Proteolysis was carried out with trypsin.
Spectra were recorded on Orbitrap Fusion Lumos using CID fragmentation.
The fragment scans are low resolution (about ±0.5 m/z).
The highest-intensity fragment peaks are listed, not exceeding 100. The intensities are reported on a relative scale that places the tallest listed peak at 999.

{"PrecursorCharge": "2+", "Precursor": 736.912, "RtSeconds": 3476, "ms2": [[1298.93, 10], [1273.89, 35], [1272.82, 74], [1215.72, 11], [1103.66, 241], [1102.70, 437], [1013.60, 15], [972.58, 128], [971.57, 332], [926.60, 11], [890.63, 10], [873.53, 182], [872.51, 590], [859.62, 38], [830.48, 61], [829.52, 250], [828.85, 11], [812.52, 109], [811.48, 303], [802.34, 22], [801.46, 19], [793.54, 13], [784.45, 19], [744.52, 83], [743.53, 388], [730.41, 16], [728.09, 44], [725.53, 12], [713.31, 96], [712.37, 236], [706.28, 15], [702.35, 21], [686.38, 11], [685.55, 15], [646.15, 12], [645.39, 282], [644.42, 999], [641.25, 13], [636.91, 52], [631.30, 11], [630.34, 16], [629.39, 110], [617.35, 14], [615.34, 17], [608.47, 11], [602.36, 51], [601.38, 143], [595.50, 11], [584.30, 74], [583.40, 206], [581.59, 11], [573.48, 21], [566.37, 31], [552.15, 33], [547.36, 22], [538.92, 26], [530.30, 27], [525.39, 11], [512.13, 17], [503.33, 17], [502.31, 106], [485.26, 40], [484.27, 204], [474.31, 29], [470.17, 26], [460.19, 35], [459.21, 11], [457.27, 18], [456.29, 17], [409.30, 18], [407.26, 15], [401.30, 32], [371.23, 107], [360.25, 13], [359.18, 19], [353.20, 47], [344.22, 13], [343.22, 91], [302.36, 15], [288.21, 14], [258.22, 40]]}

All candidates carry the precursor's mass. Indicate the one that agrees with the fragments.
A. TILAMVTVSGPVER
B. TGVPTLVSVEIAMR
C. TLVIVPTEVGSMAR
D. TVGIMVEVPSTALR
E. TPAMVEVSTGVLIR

D; TVGIMVEVPSTALR. Ion types: b and y; matched: 9 for A, 6 for B, 4 for C, 24 for D and 7 for E.

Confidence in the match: secure
Annotation: [(644.42, "y6"), (872.51, "y8"), (1102.70, "y10"), (743.53, "y7"), (971.57, "y9"), (811.48, "b8-H2O"), (645.39, "y6 iso1"), (829.52, "b8"), (1103.66, "y10 iso1"), (712.37, "b7-H2O"), (583.40, "b6-H2O"), (484.27, "b5-H2O"), (873.53, "y8 iso1"), (601.38, "b6"), (972.58, "y9 iso1"), (812.52, "b8-H2O iso1"), (371.23, "b4"), (502.31, "b5"), (713.31, "b7-H2O iso1"), (343.22, "a4"), (744.52, "y7 iso1"), (1272.82, "y12"), (584.30, "b6-H2O iso1"), (830.48, "b8 iso1"), (636.91, "y12++"), (602.36, "b6 iso1"), (353.20, "b4-H2O"), (728.09, "precursor-H2O++"), (258.22, "b3"), (1273.89, "y12 iso1"), (460.19, "y4"), (474.31, "a5"), (530.30, "y5-NH3"), (547.36, "y5"), (573.48, "a6"), (702.35, "a7"), (503.33, "b5 iso1")]